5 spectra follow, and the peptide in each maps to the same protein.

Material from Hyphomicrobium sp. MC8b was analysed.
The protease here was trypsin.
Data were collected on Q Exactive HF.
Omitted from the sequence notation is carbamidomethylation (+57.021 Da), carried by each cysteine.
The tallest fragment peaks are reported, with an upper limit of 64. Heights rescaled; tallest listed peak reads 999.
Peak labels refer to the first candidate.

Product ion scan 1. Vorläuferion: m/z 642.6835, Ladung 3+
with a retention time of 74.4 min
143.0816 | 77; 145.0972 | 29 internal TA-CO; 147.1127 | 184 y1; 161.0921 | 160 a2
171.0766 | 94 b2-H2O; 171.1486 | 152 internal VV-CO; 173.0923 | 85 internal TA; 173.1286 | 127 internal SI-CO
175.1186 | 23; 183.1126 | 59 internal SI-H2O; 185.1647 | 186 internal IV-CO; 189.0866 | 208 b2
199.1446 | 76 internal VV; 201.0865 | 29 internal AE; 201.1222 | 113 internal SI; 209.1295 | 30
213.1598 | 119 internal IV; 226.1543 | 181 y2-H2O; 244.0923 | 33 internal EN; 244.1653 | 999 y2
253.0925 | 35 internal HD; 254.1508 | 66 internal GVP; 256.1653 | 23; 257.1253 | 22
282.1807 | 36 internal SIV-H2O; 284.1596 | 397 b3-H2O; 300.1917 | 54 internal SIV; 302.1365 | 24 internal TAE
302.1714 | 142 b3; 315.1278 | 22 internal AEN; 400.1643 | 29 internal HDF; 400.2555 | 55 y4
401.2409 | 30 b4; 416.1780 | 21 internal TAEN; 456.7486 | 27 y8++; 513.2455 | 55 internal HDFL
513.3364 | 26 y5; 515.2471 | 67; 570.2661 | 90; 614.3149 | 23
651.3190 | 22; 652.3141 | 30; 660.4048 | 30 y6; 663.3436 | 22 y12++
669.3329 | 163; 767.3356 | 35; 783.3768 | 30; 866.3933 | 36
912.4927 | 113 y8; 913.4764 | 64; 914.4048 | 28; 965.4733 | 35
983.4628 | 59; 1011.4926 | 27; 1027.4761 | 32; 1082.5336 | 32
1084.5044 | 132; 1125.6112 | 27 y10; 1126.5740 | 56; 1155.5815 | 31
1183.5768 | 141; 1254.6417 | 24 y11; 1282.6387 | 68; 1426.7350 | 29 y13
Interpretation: TSIVVTAENVHDFLGVPK
Assignment confidence: 0.99

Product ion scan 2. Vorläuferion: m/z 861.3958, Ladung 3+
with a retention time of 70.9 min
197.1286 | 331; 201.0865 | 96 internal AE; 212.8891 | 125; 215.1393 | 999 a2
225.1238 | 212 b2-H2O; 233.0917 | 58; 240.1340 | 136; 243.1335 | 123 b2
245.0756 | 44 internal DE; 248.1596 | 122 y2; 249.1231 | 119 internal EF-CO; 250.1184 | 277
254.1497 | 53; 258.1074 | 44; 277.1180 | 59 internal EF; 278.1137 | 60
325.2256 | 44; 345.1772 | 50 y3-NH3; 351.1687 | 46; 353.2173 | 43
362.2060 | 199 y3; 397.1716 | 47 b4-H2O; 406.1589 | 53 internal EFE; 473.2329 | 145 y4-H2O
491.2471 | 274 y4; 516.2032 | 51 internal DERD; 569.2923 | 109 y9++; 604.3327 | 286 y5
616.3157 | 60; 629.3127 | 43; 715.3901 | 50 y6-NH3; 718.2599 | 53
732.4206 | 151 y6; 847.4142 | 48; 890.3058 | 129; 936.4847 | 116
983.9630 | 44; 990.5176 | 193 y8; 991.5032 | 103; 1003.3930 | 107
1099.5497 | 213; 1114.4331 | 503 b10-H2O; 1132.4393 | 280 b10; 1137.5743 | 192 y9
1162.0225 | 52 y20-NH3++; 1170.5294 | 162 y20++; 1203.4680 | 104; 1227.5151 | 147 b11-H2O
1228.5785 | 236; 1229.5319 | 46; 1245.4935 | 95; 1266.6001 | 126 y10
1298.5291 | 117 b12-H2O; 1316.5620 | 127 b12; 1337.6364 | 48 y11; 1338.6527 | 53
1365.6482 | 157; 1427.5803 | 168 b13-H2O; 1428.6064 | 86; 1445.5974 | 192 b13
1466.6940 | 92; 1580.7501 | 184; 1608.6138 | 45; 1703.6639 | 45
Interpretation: ELGDSDERDDIAEFEEKIENTK
Assignment confidence: 0.99

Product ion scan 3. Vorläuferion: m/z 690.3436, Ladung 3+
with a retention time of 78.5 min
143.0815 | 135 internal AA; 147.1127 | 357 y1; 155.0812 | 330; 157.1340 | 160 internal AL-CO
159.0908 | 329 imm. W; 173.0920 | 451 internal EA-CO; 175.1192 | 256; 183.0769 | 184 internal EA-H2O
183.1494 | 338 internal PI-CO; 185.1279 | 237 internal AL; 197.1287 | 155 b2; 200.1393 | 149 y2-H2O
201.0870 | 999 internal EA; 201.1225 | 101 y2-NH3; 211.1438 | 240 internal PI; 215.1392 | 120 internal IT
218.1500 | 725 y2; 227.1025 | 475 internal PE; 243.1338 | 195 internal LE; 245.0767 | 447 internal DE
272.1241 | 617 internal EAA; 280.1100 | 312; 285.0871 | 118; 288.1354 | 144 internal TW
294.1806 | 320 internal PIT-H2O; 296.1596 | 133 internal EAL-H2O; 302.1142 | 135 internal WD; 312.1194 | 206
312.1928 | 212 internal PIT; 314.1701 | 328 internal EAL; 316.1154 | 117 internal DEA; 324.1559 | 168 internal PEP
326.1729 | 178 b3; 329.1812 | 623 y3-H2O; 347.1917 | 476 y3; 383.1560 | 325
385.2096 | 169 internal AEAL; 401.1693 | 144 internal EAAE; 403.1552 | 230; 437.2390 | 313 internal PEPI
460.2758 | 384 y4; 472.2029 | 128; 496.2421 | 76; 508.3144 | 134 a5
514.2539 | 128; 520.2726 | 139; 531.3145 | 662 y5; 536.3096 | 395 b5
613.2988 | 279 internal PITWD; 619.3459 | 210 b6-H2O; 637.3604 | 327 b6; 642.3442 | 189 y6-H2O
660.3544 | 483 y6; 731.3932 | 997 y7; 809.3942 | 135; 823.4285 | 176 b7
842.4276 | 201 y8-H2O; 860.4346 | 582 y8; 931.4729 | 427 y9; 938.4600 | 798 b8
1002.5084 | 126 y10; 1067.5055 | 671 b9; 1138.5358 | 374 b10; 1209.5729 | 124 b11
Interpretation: VPEPITWDEAAEAEALEAK
Assignment confidence: 0.90
Alternative assignments: PVEPITWDEAAEAEALEAK (0.05)
These differ by one swap of neighbours.

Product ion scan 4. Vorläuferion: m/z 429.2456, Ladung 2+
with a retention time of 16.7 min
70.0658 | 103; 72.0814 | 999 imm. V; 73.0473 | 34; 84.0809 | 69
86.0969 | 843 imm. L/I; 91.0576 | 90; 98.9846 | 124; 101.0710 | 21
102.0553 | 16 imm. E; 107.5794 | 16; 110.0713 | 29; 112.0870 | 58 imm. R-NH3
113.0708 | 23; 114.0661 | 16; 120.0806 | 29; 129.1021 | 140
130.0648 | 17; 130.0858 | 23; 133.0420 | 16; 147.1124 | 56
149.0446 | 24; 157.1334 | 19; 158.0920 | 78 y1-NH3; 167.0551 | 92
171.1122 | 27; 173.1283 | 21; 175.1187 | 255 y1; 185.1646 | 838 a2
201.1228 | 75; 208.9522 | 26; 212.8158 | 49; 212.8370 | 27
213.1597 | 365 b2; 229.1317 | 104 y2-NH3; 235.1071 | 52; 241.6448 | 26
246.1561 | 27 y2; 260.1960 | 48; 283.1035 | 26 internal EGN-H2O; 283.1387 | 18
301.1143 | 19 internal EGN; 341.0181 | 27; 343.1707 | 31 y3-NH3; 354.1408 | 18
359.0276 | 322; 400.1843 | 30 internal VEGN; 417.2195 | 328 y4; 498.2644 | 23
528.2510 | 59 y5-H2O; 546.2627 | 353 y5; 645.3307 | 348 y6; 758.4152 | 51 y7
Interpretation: VLVEGNAR
Assignment confidence: 0.99

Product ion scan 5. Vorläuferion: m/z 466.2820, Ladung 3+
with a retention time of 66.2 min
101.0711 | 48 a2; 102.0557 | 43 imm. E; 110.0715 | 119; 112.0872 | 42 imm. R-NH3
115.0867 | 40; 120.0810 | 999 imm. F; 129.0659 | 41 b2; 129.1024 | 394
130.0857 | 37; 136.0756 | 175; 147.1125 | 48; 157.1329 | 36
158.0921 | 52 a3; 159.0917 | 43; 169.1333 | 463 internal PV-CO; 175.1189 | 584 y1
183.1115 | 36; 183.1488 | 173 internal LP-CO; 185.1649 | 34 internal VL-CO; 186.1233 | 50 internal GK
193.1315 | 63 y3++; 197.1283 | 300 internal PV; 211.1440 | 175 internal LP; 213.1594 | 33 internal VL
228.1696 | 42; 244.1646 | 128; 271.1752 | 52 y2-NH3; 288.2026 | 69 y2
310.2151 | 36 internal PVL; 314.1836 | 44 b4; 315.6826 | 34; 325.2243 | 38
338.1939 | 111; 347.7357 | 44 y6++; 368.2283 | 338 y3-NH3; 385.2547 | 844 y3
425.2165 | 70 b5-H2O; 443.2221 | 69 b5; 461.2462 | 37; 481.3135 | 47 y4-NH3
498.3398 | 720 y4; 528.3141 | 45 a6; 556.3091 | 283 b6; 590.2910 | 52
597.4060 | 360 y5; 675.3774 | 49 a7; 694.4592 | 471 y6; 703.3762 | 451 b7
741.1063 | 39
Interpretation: AGGKELFPVLPLR
Assignment confidence: 0.99

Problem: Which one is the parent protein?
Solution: Lon protease (lon, A0A1I7NGD9, Hyphomicrobium facile).

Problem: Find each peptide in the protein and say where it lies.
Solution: AGGKELFPVLPLR (11-23), VLVEGNAR (96-103), ELGDSDERDDIAEFEEKIENTK (246-267), TSIVVTAENVHDFLGVPK (570-587), VPEPITWDEAAEAEALEAK (778-796).

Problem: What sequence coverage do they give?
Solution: The coverage comes to 80 of 808 residues, or 10%.